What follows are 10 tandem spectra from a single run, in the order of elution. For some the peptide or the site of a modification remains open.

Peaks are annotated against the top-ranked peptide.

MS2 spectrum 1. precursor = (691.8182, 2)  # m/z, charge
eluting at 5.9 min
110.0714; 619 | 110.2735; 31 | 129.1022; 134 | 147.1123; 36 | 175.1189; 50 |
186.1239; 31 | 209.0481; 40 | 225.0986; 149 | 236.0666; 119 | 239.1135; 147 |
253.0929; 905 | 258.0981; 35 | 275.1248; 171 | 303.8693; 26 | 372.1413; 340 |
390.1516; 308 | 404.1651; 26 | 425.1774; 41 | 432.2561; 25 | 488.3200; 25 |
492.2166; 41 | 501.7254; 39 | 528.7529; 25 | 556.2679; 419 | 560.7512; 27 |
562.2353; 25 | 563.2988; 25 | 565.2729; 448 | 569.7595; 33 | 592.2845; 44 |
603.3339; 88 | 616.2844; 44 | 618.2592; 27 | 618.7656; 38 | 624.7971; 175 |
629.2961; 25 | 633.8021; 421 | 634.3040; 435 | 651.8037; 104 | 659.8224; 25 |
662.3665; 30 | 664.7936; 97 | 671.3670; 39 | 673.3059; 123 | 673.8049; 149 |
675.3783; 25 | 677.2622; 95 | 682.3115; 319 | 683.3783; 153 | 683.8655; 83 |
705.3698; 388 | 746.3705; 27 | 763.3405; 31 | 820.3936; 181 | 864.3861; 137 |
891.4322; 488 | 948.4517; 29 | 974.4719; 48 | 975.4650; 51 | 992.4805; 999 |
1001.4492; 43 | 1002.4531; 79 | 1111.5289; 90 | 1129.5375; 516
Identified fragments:
147.1123  y1 +K
432.2561  y3 +RE
592.2845  y4 +C[Carbamidomethyl]
705.3698  y5 +L
820.3936  y6 +D
891.4322  y7 +A
992.4805  y8 +T
1129.5375  y9 +H
565.2729  y9++
633.8021  y10++ +H
253.0929  b2 +DH
390.1516  b3 +H
562.2353  b5 +TA
677.2622  b6 +D
618.2592  b10++
129.1022  y1-H2O
974.4719  y8-H2O
1111.5289  y9-H2O
556.2679  y9-H2O++
624.7971  y10-H2O++
372.1413  b3-H2O
225.0986  a2
682.3115  precursor-H2O++
239.1135  int. HT
275.1248  int. HH
425.1774  int. HTAD
110.0714  immonium H
618.7656  b10++ iso1
634.3040  y10++ iso1
Shortlist:
* DHHTADLC[Carbamidomethyl]REK selected as M+1 (99%)

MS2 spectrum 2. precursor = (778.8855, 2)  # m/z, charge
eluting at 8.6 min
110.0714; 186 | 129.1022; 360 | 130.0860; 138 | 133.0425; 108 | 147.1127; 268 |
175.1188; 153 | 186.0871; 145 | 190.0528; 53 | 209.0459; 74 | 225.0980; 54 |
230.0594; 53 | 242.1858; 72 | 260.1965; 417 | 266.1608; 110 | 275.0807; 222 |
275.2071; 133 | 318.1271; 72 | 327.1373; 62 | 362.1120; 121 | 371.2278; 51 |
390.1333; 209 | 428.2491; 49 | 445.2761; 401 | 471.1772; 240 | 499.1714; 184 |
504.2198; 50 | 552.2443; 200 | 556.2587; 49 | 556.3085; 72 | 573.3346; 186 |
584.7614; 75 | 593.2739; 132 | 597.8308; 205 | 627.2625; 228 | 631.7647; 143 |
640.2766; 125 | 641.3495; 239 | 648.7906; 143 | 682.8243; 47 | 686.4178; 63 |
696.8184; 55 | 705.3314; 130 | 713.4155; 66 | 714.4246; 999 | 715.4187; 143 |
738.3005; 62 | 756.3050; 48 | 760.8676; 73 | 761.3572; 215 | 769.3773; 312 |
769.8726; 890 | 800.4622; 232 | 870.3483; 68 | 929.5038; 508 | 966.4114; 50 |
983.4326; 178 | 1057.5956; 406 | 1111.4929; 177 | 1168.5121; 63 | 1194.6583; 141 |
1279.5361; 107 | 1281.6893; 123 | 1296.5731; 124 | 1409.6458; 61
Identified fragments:
147.1127  y1 +K
260.1965  y2 +L
445.2761  y4 +GQ
573.3346  y5 +Q
686.4178  y6 +I
800.4622  y7 +N
929.5038  y8 +E
1057.5956  y9 +K
1194.6583  y10 +H
597.8308  y10++
1281.6893  y11 +S
641.3495  y11++
275.0807  b2 +C[Carbamidomethyl]N
362.1120  b3 +S
499.1714  b4 +H
627.2625  b5 +K
756.3050  b6 +E
870.3483  b7 +N
983.4326  b8 +I
1111.4929  b9 +Q
1168.5121  b10 +G
584.7614  b10++
1296.5731  b11 +Q
648.7906  b11++
1409.6458  b12 +L
705.3314  b12++
129.1022  y1-H2O
130.0860  y1-NH3
242.1858  y2-H2O
371.2278  y3-NH3
428.2491  y4-NH3
556.3085  y5-NH3
738.3005  b6-H2O
966.4114  b8-NH3
1279.5361  b11-NH3
640.2766  b11-NH3++
696.8184  b12-NH3++
133.0425  a1
471.1772  a4
769.3773  precursor-H2O++
769.8726  precursor-NH3++
186.0871  int. QG
225.0980  int. SH
266.1608  int. HK
110.0714  immonium H
Shortlist:
* C[Carbamidomethyl]NSHKENIQGQLK selected as M+1 (99%)

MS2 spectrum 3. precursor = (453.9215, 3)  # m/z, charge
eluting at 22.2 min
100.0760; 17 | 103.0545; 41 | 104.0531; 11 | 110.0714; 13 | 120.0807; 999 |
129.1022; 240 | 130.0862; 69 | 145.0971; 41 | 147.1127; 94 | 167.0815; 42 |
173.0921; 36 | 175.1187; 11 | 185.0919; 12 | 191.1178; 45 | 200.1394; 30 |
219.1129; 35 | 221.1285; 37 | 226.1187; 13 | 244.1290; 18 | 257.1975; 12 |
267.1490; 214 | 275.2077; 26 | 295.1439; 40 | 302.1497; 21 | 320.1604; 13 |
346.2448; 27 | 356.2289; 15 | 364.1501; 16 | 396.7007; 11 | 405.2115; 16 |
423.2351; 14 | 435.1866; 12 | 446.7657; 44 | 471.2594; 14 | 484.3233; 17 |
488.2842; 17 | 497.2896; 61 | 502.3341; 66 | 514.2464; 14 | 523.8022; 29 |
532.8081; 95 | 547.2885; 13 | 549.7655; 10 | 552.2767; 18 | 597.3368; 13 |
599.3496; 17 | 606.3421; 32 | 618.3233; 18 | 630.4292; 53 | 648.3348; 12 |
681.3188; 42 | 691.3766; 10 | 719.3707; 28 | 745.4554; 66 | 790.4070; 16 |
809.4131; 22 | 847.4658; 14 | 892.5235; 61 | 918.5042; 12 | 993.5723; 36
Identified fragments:
147.1127  y1 +K
275.2077  y2 +K
346.2448  y3 +A
502.3341  y5 +GV
630.4292  y6 +K
745.4554  y7 +D
892.5235  y8 +F
446.7657  y8++
993.5723  y9 +T
497.2896  y9++
532.8081  y10++ +A
606.3421  y11++ +F
295.1439  b2 +FF
129.1022  y1-H2O
130.0862  y1-NH3
257.1975  y2-H2O
488.2842  y9-H2O++
523.8022  y10-H2O++
597.3368  y11-H2O++
267.1490  a2
145.0971  int. AT-CO
173.0921  int. AT
191.1178  int. FA-CO
200.1394  int. AK
219.1129  int. FA
244.1290  int. DK
302.1497  int. FAT-H2O
320.1604  int. FAT
356.2289  int. KGVA
364.1501  int. TFD
435.1866  int. ATFD
120.0807  immonium F
Shortlist:
* FFATFDKGVAKK selected as M+1 (99%)

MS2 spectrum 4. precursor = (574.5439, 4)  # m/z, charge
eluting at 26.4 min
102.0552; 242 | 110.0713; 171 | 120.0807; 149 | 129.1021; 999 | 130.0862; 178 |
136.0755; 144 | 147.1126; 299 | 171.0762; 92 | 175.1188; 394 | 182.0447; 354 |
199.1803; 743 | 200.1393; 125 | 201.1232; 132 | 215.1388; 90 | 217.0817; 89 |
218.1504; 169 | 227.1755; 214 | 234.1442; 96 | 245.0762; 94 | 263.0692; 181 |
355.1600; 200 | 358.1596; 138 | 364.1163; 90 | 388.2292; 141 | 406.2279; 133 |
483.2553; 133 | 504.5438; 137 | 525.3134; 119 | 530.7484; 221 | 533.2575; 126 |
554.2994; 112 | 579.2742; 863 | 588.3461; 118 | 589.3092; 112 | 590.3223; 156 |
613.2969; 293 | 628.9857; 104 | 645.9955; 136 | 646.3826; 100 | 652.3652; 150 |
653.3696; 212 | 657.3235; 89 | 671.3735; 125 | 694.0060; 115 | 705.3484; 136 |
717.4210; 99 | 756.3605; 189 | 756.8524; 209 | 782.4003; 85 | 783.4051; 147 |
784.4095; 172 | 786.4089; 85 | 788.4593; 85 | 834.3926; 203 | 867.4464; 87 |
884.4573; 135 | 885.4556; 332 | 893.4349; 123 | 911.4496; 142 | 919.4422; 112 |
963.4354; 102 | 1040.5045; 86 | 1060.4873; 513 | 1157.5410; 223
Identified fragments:
175.1188  y1 +R
590.3223  y5
705.3484  y6 +D
834.3926  y7 +E
963.4354  y8 +E
1060.4873  y9 +P
530.7484  y9++
1157.5410  y10 +P
579.2742  y10++
227.1755  b2 +LI
199.1803  a2
355.1600  int. PGAE
358.1596  int. IED
102.0552  immonium E
Shortlist:
* LIEDLAKPGAEPPEEDEGTKR selected as M+1 (90%)

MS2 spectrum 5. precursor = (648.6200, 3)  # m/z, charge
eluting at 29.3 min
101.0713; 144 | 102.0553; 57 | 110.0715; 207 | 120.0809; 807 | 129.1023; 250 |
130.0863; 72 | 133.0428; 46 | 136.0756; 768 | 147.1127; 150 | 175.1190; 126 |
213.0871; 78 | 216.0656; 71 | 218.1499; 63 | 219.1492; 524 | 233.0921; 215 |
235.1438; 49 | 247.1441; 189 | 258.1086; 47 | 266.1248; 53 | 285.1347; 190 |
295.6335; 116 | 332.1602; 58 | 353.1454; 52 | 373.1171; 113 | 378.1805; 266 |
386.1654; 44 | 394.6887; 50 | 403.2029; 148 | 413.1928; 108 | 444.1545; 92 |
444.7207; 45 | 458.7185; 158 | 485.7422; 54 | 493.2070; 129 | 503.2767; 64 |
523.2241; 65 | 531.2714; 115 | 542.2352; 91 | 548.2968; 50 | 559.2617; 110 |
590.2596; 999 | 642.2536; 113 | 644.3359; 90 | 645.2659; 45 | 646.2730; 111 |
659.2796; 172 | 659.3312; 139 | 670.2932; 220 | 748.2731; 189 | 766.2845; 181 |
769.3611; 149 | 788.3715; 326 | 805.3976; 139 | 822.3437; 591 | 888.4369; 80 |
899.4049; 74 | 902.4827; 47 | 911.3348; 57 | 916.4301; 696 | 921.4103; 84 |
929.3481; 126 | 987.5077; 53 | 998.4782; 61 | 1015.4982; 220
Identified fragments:
147.1127  y1 +K
218.1499  y2 +A
378.1805  y3 +C[Carbamidomethyl]
493.2070  y4 +D
766.2845  y6 +C[Carbamidomethyl]P[Oxidation]
929.3481  y7 +Y
247.1441  b2 +FV
531.2714  b4 +FH
659.3312  b5 +Q
788.3715  b6 +E
394.6887  b6++
916.4301  b7 +Q
458.7185  b7++
1015.4982  b8 +V
129.1023  y1-H2O
130.0863  y1-NH3
748.2731  y6-H2O
911.3348  y7-H2O
899.4049  b7-NH3
998.4782  b8-NH3
219.1492  a2
503.2767  a4
888.4369  a7
987.5077  a8
258.1086  int. QE
266.1248  int. HQ
285.1347  int. FH
386.1654  int. QEQ
413.1928  int. FHQ
523.2241  int. HQEQ
542.2352  int. FHQE
101.0713  immonium Q
102.0553  immonium E
110.0715  immonium H
120.0809  immonium F
133.0428  immonium C(cam)
136.0756  immonium Y
Shortlist:
* FVFHQEQVYC[Carbamidomethyl]P[Oxidation]DC[Carbamidomethyl]AK (65%)
* other (35%)

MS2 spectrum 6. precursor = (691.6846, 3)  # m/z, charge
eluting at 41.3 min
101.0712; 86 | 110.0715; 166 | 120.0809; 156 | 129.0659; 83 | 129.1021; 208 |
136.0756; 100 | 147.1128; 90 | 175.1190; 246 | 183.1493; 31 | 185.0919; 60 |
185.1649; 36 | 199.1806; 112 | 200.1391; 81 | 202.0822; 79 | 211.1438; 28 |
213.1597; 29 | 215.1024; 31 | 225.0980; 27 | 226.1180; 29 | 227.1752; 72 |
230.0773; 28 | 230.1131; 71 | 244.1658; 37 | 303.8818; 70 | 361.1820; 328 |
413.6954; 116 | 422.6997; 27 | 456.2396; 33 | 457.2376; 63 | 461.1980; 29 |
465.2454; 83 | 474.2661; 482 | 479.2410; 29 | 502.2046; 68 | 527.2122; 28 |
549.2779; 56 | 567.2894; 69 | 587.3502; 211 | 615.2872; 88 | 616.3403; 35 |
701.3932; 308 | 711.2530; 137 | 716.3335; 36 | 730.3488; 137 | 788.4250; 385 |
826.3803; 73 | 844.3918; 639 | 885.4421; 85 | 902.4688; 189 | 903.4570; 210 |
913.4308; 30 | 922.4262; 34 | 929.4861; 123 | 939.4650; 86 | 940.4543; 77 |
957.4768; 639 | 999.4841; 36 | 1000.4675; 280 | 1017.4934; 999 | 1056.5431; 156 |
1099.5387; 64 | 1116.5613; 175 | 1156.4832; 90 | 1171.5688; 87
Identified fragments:
175.1190  y1 +R
361.1820  y3 +GE
474.2661  y4 +L
587.3502  y5 +I
701.3932  y6 +N
788.4250  y7 +S
902.4688  y8 +N
1017.4934  y9 +N[Deamidated]
1116.5613  y10 +V
129.0659  b2 +GA
230.1131  b3 +T
567.2894  b6 +LSH
730.3488  b7 +Y
844.3918  b8 +N
422.6997  b8++
957.4768  b9 +I
479.2410  b9++
1056.5431  b10 +V
1171.5688  b11 +N[Deamidated]
885.4421  b17++
457.2376  y4-NH3
999.4841  y9-H2O
1000.4675  y9-NH3
1099.5387  y10-NH3
549.2779  b6-H2O
826.3803  b8-H2O
413.6954  b8-H2O++
939.4650  b9-H2O
940.4543  b9-NH3
101.0712  a2
929.4861  a9
185.1649  int. IV-CO
199.1806  int. IL-CO
202.0822  int. NS
213.1597  int. IV
215.1024  int. VN[Deamidated]
225.0980  int. SH
227.1752  int. IL
230.0773  int. N[Deamidated]N
502.2046  int. SHYN
110.0715  immonium H
136.0756  immonium Y
Shortlist:
* GATLSHYNIVN[Deamidated]NSNILGER (70%)
* GATLSHYNIVNN[Deamidated]SNILGER (25%)

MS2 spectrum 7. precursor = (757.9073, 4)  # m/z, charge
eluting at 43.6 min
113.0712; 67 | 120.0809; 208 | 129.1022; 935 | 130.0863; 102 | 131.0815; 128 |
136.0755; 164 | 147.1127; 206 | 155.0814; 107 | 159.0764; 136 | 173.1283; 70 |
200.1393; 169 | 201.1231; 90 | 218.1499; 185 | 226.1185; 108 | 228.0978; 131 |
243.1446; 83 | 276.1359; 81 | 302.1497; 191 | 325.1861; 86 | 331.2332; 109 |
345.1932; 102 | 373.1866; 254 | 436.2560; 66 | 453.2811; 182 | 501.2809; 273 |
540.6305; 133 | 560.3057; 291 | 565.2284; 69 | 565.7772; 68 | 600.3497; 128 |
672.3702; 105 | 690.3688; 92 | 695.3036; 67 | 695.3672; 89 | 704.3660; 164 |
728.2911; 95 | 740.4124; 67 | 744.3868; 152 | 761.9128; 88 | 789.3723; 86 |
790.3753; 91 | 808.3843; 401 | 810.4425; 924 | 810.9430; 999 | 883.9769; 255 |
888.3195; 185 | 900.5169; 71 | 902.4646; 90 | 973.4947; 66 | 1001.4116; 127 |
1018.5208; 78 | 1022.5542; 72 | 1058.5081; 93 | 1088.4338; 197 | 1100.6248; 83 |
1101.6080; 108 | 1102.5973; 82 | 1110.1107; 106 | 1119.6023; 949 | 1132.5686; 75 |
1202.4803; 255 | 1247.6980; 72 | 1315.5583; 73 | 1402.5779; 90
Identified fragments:
147.1127  y1 +K
218.1499  y2 +A
331.2332  y3 +L
1022.5542  y9
1119.6023  y10 +P
560.3057  y10++
1247.6980  y11 +K
761.9128  y14++ +GFA
810.4425  y15++ +P
540.6305  y15+++
883.9769  y16++ +F
1110.1107  y20++
740.4124  y20+++
159.0764  b2 +AS
695.3036  b7
808.3843  b8 +I
1018.5208  b10 +PL
1132.5686  b11 +N
704.3660  b13++ +KF
129.1022  y1-H2O
130.0863  y1-NH3
200.1393  y2-H2O
201.1231  y2-NH3
228.0978  b3-H2O
790.3753  b8-H2O
695.3672  b13-H2O++
744.3868  b14-NH3++
131.0815  a2
155.0814  int. PG
243.1446  int. NK
276.1359  int. M[Oxidation]K
302.1497  int. FPG
325.1861  int. PLN
373.1866  int. PGFA
453.2811  int. PLNK
501.2809  int. PGFAK
600.3497  int. PLNKF
120.0809  immonium F
136.0755  immonium Y
810.9430  y15++ iso1
Shortlist:
* ASSSSM[Oxidation]KIPLNKFPGFAKPGTEQYLLAK selected as M+2 (99%)

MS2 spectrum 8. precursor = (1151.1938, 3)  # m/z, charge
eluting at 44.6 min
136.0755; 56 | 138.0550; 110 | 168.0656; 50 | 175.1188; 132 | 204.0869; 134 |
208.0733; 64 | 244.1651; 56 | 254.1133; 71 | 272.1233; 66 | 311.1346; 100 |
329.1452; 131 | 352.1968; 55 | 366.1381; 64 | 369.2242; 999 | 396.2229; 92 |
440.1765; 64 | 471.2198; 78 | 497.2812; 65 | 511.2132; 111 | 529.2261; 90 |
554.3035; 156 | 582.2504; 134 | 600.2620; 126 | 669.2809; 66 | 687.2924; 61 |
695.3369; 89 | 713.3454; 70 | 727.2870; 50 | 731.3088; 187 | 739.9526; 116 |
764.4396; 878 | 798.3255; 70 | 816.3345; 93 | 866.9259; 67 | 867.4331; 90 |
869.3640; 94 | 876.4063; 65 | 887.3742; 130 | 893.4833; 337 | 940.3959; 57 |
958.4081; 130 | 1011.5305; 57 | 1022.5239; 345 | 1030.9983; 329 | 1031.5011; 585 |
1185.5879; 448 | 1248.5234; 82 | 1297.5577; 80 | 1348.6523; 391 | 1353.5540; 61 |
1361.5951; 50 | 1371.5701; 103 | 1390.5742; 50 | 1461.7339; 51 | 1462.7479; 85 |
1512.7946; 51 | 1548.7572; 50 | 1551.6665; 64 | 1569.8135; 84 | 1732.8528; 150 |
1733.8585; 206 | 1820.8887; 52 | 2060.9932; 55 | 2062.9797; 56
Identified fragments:
175.1188  y1 +R
369.2242  y3 +PP
497.2812  y4 +Q
554.3035  y5 +G
764.4396  y7 +PL
893.4833  y8 +E
1022.5239  y9 +E
1185.5879  y10 +Y
1348.6523  y11 +Y
1461.7339  y12 +L
1548.7572  y13 +S
1732.8528  y15 +PS
866.9259  y15++
2060.9932  y19
1030.9983  y19++
529.2261  b5
600.2620  b6 +A
687.2924  b7 +S
816.3345  b8 +E
887.3742  b9 +A
958.4081  b10 +A
352.1968  y3-NH3
440.1765  b4-H2O
511.2132  b5-H2O
582.2504  b6-H2O
669.2809  b7-H2O
798.3255  b8-H2O
869.3640  b9-H2O
940.3959  b10-H2O
1371.5701  b15-H2O
254.1133  int. EAA-H2O
272.1233  int. EAA
311.1346  int. AEQ-H2O
329.1452  int. AEQ
396.2229  int. PLGQ
136.0755  immonium Y
867.4331  y15++ iso1
1031.5011  y19++ iso1
1462.7479  y12 iso1
1733.8585  y15 iso1
Shortlist:
* EAEQAASEAAGGDTTPGSSPSSLYYEEPLGQPPR selected as M+2 (90%)
* EAQEAASEAAGGDTTPGSSPSSLYYEEPLGQPPR selected as M+2 (5%)

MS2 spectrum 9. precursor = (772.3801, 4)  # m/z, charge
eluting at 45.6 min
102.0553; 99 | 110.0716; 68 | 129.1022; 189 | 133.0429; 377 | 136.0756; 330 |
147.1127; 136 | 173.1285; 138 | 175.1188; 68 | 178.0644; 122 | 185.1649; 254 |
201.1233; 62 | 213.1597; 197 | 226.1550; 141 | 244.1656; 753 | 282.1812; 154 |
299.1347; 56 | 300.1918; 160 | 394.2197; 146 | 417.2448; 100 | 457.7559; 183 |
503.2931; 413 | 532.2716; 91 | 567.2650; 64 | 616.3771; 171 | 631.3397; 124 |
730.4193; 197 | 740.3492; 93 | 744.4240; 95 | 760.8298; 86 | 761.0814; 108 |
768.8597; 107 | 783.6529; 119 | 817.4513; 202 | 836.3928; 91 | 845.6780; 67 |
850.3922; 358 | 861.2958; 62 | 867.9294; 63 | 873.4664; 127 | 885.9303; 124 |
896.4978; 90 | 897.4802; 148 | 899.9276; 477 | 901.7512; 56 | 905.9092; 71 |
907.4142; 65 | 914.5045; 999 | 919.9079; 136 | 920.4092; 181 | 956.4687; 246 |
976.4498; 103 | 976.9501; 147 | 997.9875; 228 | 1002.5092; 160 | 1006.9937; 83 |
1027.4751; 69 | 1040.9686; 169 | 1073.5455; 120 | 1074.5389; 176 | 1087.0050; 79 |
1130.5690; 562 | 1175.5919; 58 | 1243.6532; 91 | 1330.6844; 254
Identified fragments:
175.1188  y1 +R
503.2931  y5
616.3771  y6 +L
730.4193  y7 +N
817.4513  y8 +S
914.5045  y9 +P
457.7559  y9++
1074.5389  y10 +C[Carbamidomethyl]
1175.5919  y11 +T
394.2197  b4
740.3492  b12++
768.8597  b13++ +G
850.3922  b14++ +Y
567.2650  b14+++
899.9276  b15++ +V
956.4687  b16++ +L
1006.9937  b17++ +T
1087.0050  b18++ +C[Carbamidomethyl]
896.4978  y9-H2O
897.4802  y9-NH3
997.9875  b17-H2O++
185.1649  int. VL-CO
213.1597  int. VL
299.1347  int. PSN
110.0716  immonium H
133.0429  immonium C(cam)
136.0756  immonium Y
Shortlist:
* KAGHPFMW[Dioxidation]NQHLGYVLTC[Carbamidomethyl]PSNLGTGLR (70%)
* KAGHPFM[Dioxidation]WNQHLGYVLTC[Carbamidomethyl]PSNLGTGLR (20%)

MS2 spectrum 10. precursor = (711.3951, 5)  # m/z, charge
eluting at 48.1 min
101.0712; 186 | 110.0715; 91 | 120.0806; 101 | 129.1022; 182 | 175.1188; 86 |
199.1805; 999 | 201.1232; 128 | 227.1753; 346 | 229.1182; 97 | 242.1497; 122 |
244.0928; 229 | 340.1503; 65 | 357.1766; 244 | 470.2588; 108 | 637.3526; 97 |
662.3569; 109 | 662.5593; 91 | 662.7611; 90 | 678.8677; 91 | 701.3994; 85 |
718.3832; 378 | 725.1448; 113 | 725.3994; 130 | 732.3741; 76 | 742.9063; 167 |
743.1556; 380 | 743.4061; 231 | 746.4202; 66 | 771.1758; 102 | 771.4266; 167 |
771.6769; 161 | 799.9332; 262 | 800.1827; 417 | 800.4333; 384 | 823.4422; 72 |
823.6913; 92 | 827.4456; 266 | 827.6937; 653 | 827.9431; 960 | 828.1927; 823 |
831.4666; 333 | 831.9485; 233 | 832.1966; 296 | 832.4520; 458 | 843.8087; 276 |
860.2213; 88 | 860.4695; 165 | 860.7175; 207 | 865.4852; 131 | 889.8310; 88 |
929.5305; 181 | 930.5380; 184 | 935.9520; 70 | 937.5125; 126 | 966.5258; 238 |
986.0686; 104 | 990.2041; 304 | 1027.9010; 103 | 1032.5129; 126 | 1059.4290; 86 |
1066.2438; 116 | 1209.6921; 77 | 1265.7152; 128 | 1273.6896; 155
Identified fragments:
175.1188  y1 +R
718.3832  y7
831.4666  y8 +L
930.5380  y9 +V
1273.6896  y12 +PM[Oxidation]V
637.3526  y12++
701.3994  y13++ +K
865.4852  y16++ +EAK
929.5305  y17++ +K
986.0686  y18++ +L
843.8087  y23+++
937.5125  y26+++ +GSH
966.5258  y27+++ +S
990.2041  y28+++ +A
1027.9010  y29+++ +I
1066.2438  y30+++ +D
227.1753  b2 +IL
470.2588  b4 +QD
1209.6921  y12-CH4SO
732.3741  b14-H2O++
199.1805  a2
357.1766  int. LQD
101.0712  immonium Q
110.0715  immonium H
120.0806  immonium F
Shortlist:
* ILQDIASGSHPFSQVLKEAKKPM[Oxidation]VVLGSSALQR selected as M+2 (95%)

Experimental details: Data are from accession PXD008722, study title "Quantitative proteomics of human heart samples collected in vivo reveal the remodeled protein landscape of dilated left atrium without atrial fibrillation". The sample material stems from Homo sapiens. Recorded for this sample: material: right atrium biopsy; clinical group: mitral valve regurgitation; fraction: 7. Peptides were produced with trypsin as the protease. Tandem mass spectra were obtained on Q Exactive by means of HCD fragmentation.